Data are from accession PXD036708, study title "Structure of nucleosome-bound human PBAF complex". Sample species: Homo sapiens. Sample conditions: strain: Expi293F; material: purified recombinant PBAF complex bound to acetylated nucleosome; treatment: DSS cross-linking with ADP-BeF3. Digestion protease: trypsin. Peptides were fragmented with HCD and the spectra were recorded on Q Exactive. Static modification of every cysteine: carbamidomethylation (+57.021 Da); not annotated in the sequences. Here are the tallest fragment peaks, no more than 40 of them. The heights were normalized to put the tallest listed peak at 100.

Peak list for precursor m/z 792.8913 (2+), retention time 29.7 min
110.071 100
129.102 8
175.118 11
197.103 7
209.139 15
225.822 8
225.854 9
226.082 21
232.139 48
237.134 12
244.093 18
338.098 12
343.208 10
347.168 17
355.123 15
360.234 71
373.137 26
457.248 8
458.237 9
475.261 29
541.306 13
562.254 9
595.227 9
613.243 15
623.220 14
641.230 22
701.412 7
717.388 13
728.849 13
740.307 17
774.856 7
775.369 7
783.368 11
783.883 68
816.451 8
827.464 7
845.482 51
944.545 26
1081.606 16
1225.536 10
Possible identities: {"ENEMHVGSLLN[+0.9840]GRK": "99%"}
Chemical formula: C65H109N21O23S
Calculated mass: 1583.7726 Da
Error: -2.9 ppm
Share of listed intensity explained: 74%
Cleavages seen: 7 of 13
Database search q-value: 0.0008
Species: Homo sapiens
Stretches of unproven order: E1-N2, G7-L10, G12-K14
Annotation:
110.071 imm(H)
129.102 y1-18
209.139 internal-HV-28
226.082 b2-18
237.134 internal-HV
244.093 b2
343.208 y3-17
355.123 b3-18
360.234 y3
373.137 b3
457.248 y4-18
458.237 y4-17
475.261 y4
541.306 y10^2
623.220 b5-18
641.230 b5
740.307 b6
783.883 parent-18^2
827.464 y8-18
845.482 y8
944.545 y9
1081.606 y10
1225.536 b11